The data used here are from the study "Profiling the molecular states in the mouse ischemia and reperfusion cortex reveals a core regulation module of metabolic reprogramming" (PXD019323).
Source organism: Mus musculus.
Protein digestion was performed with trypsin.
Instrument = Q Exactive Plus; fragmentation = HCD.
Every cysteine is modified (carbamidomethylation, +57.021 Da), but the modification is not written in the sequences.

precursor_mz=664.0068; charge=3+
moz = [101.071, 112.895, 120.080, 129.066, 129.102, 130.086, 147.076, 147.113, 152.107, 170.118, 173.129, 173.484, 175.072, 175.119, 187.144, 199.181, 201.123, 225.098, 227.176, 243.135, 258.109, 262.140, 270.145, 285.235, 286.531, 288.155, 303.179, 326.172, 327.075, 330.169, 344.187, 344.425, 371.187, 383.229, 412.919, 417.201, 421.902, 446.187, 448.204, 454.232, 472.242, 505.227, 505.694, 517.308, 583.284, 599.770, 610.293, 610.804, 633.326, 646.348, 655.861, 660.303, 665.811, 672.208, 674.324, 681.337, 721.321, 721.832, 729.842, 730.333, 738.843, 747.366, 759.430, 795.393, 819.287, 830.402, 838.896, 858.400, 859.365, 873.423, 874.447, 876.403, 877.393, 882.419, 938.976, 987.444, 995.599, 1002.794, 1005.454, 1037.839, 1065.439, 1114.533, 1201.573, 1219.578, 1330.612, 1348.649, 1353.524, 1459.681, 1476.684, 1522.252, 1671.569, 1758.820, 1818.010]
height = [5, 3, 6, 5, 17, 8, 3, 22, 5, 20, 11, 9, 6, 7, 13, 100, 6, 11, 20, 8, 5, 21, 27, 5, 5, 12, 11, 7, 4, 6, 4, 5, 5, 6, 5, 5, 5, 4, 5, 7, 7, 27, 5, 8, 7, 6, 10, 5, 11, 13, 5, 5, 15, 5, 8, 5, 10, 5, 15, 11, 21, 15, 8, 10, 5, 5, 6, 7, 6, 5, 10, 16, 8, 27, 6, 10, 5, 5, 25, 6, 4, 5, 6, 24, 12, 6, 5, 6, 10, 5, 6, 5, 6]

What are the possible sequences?
1. IISSIEQK[+86.0368]EENKGGEDK (very likely, 90%)

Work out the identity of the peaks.
immonium Q at 101.071, y1-H2O at 129.102, y1-NH3 at 130.086, internal-SS-CO at 147.076, y1 at 147.113, internal-IS-CO at 173.129, internal-SS at 175.072, a2 at 199.181, internal-IS at 201.123, b2 at 227.176, internal-IE at 243.135, internal-EQ at 258.109, y2 at 262.140, internal-ISS-H2O at 270.145, internal-ISS at 288.155, internal-SIE at 330.169, b4-H2O at 383.229, internal-SSIE at 417.201, y4 at 448.204, internal-EQK[+86.0368]-H2O at 454.232, internal-EQK[+86.0368] at 472.242, y5 at 505.227, y10^2+ at 610.293, y6 at 633.326, y11-NH3^2+ at 665.811, y11^2+ at 674.324, y12-H2O^2+ at 729.842, y7-NH3 at 730.333, y12^2+ at 738.843, y7 at 747.366, y13^2+ at 795.393, y14-NH3^2+ at 830.402, y14^2+ at 838.896, y8-H2O at 858.400, y15-H2O^2+ at 873.423, y8 at 876.403, y15^2+ at 882.419, y16^2+ at 938.976, y9-H2O at 987.444, y9 at 1005.454, y10-H2O at 1201.573, y10 at 1219.578, y11-NH3 at 1330.612, y12-NH3 at 1459.681, y12 at 1476.684